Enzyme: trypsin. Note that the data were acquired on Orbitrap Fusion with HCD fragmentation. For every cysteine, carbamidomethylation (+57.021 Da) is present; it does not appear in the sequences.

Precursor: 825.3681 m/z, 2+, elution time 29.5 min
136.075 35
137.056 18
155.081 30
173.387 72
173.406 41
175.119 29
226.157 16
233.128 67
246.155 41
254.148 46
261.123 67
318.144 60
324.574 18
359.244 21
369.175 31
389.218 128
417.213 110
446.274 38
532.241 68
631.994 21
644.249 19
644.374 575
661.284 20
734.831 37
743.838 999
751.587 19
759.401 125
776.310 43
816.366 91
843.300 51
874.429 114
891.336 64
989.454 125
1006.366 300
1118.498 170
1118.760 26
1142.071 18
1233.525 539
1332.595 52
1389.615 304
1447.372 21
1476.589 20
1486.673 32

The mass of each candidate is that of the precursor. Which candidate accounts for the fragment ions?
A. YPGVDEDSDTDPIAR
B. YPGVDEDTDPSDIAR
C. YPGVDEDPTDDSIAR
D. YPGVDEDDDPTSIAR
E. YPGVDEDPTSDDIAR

D (YPGVDEDDDPTSIAR). Totals of matched b and y ions: 17 for A, 17 for B, 18 for C, 22 for D and 17 for E.

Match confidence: 0.99
Fragment assignments: 136.075 imm(Y), 155.081 PG internal, 175.119 y1, 233.128 a2, 246.155 y2, 254.148 PGV internal, 261.123 b2, 318.144 b3, 359.244 y3, 369.175 PGVD internal, 389.218 a4, 417.213 b4, 446.274 y4, 532.241 b5, 644.374 y6, 661.284 b6, 734.831 y14-H2O^2, 743.838 y14^2, 759.401 y7, 776.310 b7, 816.366 p-H2O^2, 874.429 y8, 891.336 b8, 989.454 y9, 1006.366 b9, 1118.498 y10, 1233.525 y11, 1332.595 y12, 1389.615 y13, 1486.673 y14